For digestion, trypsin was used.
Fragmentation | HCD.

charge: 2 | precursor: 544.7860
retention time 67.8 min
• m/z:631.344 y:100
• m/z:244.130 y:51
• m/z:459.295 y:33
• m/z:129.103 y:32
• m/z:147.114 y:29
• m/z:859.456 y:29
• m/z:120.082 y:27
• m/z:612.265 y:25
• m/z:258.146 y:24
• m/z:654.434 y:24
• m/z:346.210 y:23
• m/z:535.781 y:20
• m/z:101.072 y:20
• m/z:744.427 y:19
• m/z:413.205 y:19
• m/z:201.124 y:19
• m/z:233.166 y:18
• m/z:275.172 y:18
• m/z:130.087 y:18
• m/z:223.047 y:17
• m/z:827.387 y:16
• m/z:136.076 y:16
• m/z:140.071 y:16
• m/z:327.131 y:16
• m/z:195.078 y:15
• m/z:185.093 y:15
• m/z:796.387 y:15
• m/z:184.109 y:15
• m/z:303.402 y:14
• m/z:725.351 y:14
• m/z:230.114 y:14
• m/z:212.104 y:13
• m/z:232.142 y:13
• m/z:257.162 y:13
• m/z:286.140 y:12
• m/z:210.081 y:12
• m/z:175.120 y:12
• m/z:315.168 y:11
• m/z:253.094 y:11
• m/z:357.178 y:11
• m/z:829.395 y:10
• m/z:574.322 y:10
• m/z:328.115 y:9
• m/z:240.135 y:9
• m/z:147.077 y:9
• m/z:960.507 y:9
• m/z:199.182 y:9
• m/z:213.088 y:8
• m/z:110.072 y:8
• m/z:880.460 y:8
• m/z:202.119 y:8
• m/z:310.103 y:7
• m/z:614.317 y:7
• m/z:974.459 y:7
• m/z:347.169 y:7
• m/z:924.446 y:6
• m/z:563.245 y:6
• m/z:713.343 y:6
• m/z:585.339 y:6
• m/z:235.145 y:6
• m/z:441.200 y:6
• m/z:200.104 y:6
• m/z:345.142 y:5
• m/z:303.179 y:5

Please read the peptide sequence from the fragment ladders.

The precursor's neutral mass is 1087.557 Da, given m/z 544.7860 and charge 2+.

y series from the C-terminal end, starting value H2O + H+ (19.018):
y1 147.114: +128.096 = K
y2 275.172: +128.058 = Q
y3 346.210: +71.038 = A
y4 459.295: +113.085 = L/I
y5 574.322: +115.027 = D
y6 631.344: +57.022 = G
y7 744.427: +113.083 = L/I
y8 859.456: +115.029 = D
y9 960.507: +101.051 = T
Delta (MH+ - last y): 128.06 = Q

b ladder, read from the N-terminal end, beginning with a proton (1.007):
b2 230.114: +229.107 = a gap that may be Q + T (this step gives no order)
b3 345.142: +115.028 = D

Peptide match QTDIGDLAQK; calc. mass 1087.551 Da. The masses do not tell L from I, so that choice is not read from the ladders.

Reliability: very high, 99%
Peak identities:
631.344	y6
459.295	y4
129.103	y1-H2O
147.114	y1
859.456	y8
612.265	b6-H2O
258.146	y2-NH3
346.210	y3
535.781	precursor-H2O^2
101.072	a1
744.427	y7
275.172	y2
130.087	y1-NH3
327.131	b3-H2O
796.387	b8-H2O
725.351	b7-H2O
230.114	b2
212.104	b2-H2O
257.162	y2-H2O
286.140	internal-DIG
357.178	internal-GDLA
574.322	y5
328.115	b3-NH3
960.507	y9
213.088	b2-NH3
202.119	a2
614.317	y6-NH3
924.446	b9-H2O
441.200	b4-NH3
200.104	internal-AQ
345.142	b3